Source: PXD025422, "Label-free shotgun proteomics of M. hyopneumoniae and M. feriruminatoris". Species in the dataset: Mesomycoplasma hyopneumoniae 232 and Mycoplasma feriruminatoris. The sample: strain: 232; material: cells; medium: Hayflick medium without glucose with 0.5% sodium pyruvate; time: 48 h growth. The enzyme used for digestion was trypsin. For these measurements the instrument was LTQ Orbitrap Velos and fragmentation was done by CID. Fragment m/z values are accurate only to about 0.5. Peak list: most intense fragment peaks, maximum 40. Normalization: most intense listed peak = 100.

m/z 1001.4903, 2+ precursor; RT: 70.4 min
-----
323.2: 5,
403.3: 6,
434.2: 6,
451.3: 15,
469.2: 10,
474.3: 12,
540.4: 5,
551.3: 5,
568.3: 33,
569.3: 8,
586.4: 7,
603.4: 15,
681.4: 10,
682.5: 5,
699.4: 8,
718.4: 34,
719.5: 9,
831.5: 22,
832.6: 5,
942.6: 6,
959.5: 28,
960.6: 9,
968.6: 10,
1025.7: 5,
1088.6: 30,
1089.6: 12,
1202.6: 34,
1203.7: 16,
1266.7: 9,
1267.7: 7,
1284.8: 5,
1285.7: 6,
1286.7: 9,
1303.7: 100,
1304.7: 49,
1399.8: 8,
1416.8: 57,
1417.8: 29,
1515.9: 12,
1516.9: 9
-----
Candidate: EQTQVITNEQIDEAIDR - very high, 99%
Calculated monoisotopic mass: 2000.9651 Da
Bond coverage: 11 of 16
Source protein: ATP-dependent zinc metalloprotease FtsH (ftsH, Q601M7)
Residues: 452-468
Order not fixed by the main ion series: E1-Q4, I15-R17
Fragment ions: 403.3 y3, 469.2 b4-H2O, 474.3 y4, 568.3 b5-H2O, 603.4 y5, 681.4 b6-H2O, 699.4 b6, 718.4 y6, 719.5 y6 isotope, 831.5 y7, 832.6 y7 isotope, 942.6 y8-NH3, 959.5 y8, 960.6 y8 isotope, 1025.7 b9-H2O, 1088.6 y9, 1089.6 y9 isotope, 1202.6 y10, 1203.7 y10 isotope, 1266.7 b11-H2O, 1284.8 b11, 1285.7 y11-H2O, 1286.7 y11-NH3, 1303.7 y11, 1304.7 y11 isotope, 1399.8 b12, 1416.8 y12, 1417.8 y12 isotope, 1515.9 y13, 1516.9 y13 isotope